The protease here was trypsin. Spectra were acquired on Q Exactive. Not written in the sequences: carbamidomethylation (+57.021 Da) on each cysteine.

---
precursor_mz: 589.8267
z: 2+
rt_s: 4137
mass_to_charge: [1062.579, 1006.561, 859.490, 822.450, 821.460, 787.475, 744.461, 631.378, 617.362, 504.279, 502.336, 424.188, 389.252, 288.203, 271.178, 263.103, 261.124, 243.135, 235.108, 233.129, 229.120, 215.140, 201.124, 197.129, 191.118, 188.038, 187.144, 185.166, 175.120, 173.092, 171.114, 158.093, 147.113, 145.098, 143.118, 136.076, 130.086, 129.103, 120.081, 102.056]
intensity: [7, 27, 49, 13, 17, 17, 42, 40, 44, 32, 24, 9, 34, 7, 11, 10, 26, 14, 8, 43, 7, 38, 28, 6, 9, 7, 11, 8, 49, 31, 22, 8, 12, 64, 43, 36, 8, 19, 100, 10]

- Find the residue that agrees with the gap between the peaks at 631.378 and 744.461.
  That is a gap of 113.083, so it matches leucine or isoleucine (L/I) (residue mass 113.084).

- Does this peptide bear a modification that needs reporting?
  No, there is none to report.

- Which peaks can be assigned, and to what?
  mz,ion
175.12,y1
288.20,y2
502.34,y4
631.38,y5
744.46,y6
859.49,y7
1006.56,y8
173.09,b2
158.09,y1-NH3
271.18,y2-NH3
145.10,a2
187.14,int TL-CO
197.13,int TL-H2O
201.12,int DI-CO
215.14,int TL
229.12,int DI
235.11,int FD-CO
243.14,int IE
263.10,int FD
102.06,imm E
120.08,imm F

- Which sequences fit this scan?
  TAFDIETLLR
Reliability: 99%
Likely also present: GLLPYYSSTGIIDTLR, charge 3, m/z 590.32; its peaks: b2 171.11, y3 389.25, y4 504.28, y5 617.36, y10 1062.58